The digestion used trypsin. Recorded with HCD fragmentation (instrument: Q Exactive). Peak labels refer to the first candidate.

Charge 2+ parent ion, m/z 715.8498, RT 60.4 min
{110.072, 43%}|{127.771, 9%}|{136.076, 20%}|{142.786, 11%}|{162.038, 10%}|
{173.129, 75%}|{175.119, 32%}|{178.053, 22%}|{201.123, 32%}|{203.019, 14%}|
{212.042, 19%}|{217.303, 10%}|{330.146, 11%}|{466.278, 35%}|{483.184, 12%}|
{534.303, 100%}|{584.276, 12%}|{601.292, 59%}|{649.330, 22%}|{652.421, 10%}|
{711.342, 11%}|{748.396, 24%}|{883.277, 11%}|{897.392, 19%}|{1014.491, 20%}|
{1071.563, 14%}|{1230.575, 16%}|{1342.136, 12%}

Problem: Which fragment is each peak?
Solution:
110.07: immonium H
136.08: immonium Y
173.13: a2
175.12: y1
201.12: b2
483.18: internal TDEH
534.30: y4
649.33: y5
748.40: y6
897.39: b8
1014.49: y8
1230.58: y10

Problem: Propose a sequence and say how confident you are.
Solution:
#1 TVTDEHVDPYVR (0.99)

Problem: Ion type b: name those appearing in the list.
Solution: b2 and b8.

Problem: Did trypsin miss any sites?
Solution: No, none.